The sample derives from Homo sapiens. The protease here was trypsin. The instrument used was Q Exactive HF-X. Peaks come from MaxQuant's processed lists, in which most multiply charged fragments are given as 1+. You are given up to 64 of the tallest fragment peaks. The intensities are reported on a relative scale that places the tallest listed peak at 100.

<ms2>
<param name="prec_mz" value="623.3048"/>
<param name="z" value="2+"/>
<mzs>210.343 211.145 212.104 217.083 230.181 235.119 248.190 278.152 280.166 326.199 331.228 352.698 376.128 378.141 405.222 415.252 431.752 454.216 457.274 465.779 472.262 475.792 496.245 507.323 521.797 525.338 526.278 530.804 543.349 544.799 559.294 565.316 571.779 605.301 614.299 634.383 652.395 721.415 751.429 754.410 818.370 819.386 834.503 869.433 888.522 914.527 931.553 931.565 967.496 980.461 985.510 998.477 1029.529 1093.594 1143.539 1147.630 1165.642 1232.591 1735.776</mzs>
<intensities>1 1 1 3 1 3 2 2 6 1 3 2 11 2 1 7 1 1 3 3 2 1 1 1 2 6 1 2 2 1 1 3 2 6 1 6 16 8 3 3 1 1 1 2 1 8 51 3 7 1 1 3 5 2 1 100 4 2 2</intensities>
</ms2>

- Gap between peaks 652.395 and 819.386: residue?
  The separation is 166.991, consistent with serine (S) with phosphorylation at residue mass 166.998.

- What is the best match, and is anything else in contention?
  - SEPIS(ph)PPR(+6)DR(+6) (secure, 99%)

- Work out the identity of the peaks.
  217.083  b2
278.152  y2-18
378.141  internal PIS(ph)
472.262  internal PPR(+6)D
496.245  b5-98
530.804  y9-98(2+)
614.299  parent-18(2+)
634.383  y5-18
652.395  y5
721.415  y6-98
819.386  y6
834.503  y7-98
931.553  y8-98
967.496  b9-98
1029.529  y8

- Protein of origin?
  Myocyte-specific enhancer factor 2A (MEF2A, Q02078), residues 404 to 413.

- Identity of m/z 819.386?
  The signal at m/z 819.386 is annotated y6: the last 6 residues (SPPRDR), charge 1+.